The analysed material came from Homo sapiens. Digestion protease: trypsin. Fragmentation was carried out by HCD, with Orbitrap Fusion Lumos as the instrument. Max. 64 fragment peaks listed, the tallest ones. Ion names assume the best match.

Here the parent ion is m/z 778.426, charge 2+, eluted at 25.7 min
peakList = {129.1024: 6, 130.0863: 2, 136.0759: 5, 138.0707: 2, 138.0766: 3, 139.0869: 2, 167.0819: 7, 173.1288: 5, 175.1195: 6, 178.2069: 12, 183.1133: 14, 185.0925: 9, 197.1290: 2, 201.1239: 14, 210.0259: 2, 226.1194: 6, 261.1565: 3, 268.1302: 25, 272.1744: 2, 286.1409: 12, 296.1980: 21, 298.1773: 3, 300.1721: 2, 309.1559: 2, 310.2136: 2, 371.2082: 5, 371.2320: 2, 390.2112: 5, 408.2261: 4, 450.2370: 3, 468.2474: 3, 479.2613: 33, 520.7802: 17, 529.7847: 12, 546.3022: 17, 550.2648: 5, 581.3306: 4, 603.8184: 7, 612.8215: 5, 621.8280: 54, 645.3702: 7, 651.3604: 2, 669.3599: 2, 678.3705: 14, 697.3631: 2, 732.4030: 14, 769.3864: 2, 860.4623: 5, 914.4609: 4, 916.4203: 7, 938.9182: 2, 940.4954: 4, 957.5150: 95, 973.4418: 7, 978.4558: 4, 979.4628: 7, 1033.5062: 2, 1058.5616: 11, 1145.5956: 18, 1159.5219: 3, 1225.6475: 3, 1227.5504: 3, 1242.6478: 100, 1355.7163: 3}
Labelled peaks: 175.12 -> y1; 390.21 -> y3; 546.30 -> y5; 645.37 -> y6; 732.40 -> y7; 860.46 -> y8; 957.52 -> y9; 479.26 -> y9(2+); 1058.56 -> y10; 529.78 -> y10(2+); 1145.60 -> y11; 1242.65 -> y12; 621.83 -> y12(2+); 678.37 -> y13(2+); 201.12 -> b2; 940.50 -> y9-NH3; 520.78 -> y10-H2O(2+); 612.82 -> y12-H2O(2+); 669.36 -> y13-H2O(2+); 183.11 -> b2-H2O; 296.20 -> b3-H2O; 581.33 -> b6-H2O; 173.13 -> a2; 167.08 -> internal PS-H2O; 185.09 -> internal PS; 226.12 -> internal PQ; 268.13 -> internal PST-H2O; 286.14 -> internal PST; 298.18 -> internal IPS
Shortlist: {"VTIPSTPQSVGVNTR": 0.99}
Mods: none | Chemical formula: C66H114N20O23 | Monoisotopic mass: 1554.8366 Da | Share of listed intensity explained: 81% | Bonds covered: 11 of 14 | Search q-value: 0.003 | From protein: Histone-lysine N-methyltransferase SETD5 (SETD5, Q9C0A6) | Measured neutral mass: 1554.837 Da | Specificity: one end was not made by the enzyme | Residues the ladder does not order: V1-T2, G11-V12, N13-T14